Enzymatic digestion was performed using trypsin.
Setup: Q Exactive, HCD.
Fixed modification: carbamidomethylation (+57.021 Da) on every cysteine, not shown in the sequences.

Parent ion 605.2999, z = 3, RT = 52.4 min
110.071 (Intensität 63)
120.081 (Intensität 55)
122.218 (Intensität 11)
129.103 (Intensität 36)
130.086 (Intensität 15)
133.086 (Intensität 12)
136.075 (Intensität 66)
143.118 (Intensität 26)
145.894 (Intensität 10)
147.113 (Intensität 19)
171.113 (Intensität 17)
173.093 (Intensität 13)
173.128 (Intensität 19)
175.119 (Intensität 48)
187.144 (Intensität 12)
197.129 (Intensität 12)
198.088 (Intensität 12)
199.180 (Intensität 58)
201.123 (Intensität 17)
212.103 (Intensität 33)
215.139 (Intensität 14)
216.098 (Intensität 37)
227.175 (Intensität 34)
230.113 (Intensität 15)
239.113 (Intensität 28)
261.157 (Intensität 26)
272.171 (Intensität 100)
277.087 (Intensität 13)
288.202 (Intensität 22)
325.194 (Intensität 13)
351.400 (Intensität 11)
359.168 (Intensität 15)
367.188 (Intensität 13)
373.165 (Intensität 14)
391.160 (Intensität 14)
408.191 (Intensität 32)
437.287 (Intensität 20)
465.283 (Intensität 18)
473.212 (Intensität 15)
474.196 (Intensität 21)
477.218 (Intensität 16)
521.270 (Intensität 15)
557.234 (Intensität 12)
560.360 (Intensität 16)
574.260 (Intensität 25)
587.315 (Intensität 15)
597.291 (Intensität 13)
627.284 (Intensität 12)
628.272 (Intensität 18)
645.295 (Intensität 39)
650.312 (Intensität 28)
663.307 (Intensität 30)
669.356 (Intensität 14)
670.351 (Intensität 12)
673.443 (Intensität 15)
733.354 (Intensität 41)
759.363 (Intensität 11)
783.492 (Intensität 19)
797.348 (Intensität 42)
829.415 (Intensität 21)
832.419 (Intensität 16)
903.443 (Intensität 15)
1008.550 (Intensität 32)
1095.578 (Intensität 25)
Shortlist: {"QTFNTAIAAVM(ox)ELM(ox)NK": 0.99}
Molecular formula: C77H128N20O26S2
Theoretical neutral mass: 1812.8750 Da
Precursor mass error: +1.6 ppm
Intensity explained: 37%
Bond coverage: 8 of 15
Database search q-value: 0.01
Order taken from the database: Q1-T2, F3-A6, I7-V10
Labelled peaks:
* 120.08 = immonium F
* 129.10 = y1-H2O
* 130.09 = y1-NH3
* 147.11 = y1
* 212.10 = b2-H2O
* 230.11 = b2
* 261.16 = y2
* 359.17 = b3-H2O
* 391.16 = y3-NH3
* 408.19 = y3
* 473.21 = b4-H2O
* 474.20 = b4-NH3
* 521.27 = y4
* 574.26 = b5-H2O
* 645.30 = b6-H2O
* 650.31 = y5
* 663.31 = b6
* 733.35 = y6-CH4SO
* 759.36 = b7-NH3
* 797.35 = y6
* 829.42 = b8-H2O
* 832.42 = y7-CH4SO